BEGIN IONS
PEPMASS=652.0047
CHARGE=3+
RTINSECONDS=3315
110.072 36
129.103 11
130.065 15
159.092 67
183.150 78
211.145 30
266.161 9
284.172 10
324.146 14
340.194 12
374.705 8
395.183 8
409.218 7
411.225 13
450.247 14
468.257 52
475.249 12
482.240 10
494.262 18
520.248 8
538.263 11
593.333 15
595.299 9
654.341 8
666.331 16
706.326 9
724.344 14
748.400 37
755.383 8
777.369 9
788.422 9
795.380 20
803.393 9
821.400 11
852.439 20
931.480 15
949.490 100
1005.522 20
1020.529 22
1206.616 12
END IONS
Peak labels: {"H immonium": 110.072, "y1-H2O": 129.103, "W immonium": 159.092, "a2": 183.150, "b2": 211.145, "y2-H2O": 266.161, "y2": 284.172, "internal-HW": 324.146, "b7^2+": 374.705, "internal-HWA": 395.183, "internal-ATVH": 409.218, "b4": 411.225, "y4-H2O": 450.247, "y4": 468.257, "y8^2+": 475.249, "internal-PPTW": 482.240, "b5-H2O": 494.262, "b6-H2O": 593.333, "y10-NH3^2+": 595.299, "y5": 654.341, "internal-PPTWPS": 666.331, "b7": 748.400, "y6": 755.383, "y7": 852.439, "y8-H2O": 931.480, "y8": 949.490, "b9": 1005.522, "y9": 1020.529, "y10": 1206.616}
Interpretation: PLEATVHWAPPTWPSHK, secure
Mods: none
Elemental formula: C93H132N24O23
Calculated monoisotopic mass: 1952.9897 Da
Precursor mass error: +1.3 ppm
Protein match: Interleukin-27 receptor subunit alpha (IL27RA, Q6UWB1)
Order not shown by the fragments: P1-L2, E3-A4, T5-H7, P14-S15, H16-K17

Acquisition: Species of origin: Homo sapiens. MS/MS fragmentation: HCD.